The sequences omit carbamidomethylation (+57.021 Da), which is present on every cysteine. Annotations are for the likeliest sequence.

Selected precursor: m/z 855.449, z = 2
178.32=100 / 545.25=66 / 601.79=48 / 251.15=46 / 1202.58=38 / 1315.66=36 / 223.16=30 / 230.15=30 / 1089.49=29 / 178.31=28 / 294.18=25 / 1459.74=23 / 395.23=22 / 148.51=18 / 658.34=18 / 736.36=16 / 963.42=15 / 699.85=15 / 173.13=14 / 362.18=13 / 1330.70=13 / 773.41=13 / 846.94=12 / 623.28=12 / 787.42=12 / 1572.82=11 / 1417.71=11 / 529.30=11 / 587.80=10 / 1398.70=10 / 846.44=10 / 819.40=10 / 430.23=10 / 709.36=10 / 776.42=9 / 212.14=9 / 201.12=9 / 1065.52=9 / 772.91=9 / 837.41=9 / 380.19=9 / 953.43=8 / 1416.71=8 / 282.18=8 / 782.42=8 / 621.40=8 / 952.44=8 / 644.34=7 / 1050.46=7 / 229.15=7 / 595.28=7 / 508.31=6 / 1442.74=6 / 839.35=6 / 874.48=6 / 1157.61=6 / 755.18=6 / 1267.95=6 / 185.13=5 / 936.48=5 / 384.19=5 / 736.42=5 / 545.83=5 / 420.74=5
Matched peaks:
  212.14 int TK-H2O
  223.16 a2+
  230.15 int TK
  251.15 b2+
  294.18 y2+
  362.18 b3-H2O+
  380.19 b3+
  395.23 y3+
  508.31 y4+
  545.25 b9++
  595.28 a5+
  601.79 b10++
  621.40 y5+
  623.28 b5+
  658.34 b11++
  699.85 b12-H2O++
  736.36 b6+
  736.42 y6+
  772.91 b13++
  773.41 b13++ iso1
  819.40 b7-H2O+
  837.41 b7+
  846.44 precursor-H2O++
  846.94 precursor-NH3++
  1089.49 b9+
  1202.58 b10+
  1315.66 b11+
  1330.70 y11+
  1398.70 b12-H2O+
  1416.71 b12+
  1417.71 b12+ iso1
  1459.74 y12+
  1572.82 y13+
Candidate sequences:
1) HLENELTHDIITKF, probability 0.99
Mods: none
Calculated monoisotopic mass: 1708.8784 Da
Matched intensity: 63%
Backbone bonds with an ion: 12 of 13
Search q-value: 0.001
Protein match: Alpha-1-antitrypsin (SERPINA1, P01009)
Taxon: Homo sapiens
Measured neutral mass: 1708.883 Da
Specificity: one end was not made by the enzyme
Residues whose order the peaks leave open: N4-E5

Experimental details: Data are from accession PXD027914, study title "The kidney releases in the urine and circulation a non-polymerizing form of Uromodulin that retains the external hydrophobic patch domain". The biological source of the sample is Homo sapiens. Sample details: method: Orbitrap Fusion Lumos, chymotrypsin digest, EThcD. The digestion used chymotrypsin. The experiment used HCD for fragmentation.